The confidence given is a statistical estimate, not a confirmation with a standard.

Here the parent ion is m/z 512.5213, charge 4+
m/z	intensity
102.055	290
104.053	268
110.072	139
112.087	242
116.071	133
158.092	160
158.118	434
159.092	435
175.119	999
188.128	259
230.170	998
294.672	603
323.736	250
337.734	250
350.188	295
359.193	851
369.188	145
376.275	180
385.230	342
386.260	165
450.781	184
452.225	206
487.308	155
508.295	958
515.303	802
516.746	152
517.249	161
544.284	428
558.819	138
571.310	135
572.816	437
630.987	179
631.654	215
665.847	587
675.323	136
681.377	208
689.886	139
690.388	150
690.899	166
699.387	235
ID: (tmt)-SK(tmt)PEDEADEWARR, probability 99%
Modifications: a TMT 6/10/11-plex tag on the N-terminus and a TMT 6/10/11-plex tag on K2
Formula: C82[13C]8H141N23[15N]2O29
Calculated mass: 2046.0536 Da
Explained intensity: 66%
Cleavages seen: 8 of 12
Protein match: LIM domain-binding protein 3 (Ldb3, Q9JKS4)
Location: 251-263
Protein's organism: Mus musculus
Specificity: one end was not made by the enzyme
Residues the ladder does not order: S1-K2, A7-D8, W10-R12
Fragment ions:
175.12: y1
230.17: whole tag
508.30: b5²⁺
359.19: y5²⁺
294.67: y4²⁺
665.85: b8²⁺
572.82: b6²⁺
159.09: immonium W
385.23: y3-NH3
350.19: y5-H2O²⁺
102.06: immonium E
337.73: b2²⁺
112.09: immonium R-NH3
699.39: int. K(tmt)PED
452.23: y7²⁺
450.78: b4²⁺
386.26: b3²⁺
517.25: y8²⁺ 13C
158.09: y1-NH3
516.75: y8²⁺
571.31: y4-NH3

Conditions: The sample was prepared from Mus musculus. The sample: strain: C57BL/6 background; material: tibialis anterior muscle; health: mixed: healthy and Duchenne muscular dystrophy models; multiplexed genotypes: wild type, mdx, mdx52 (3 mice each); fraction: IEF fraction 57. The sample was digested using trypsin. Tandem mass spectra were obtained on Q Exactive by means of HCD fragmentation.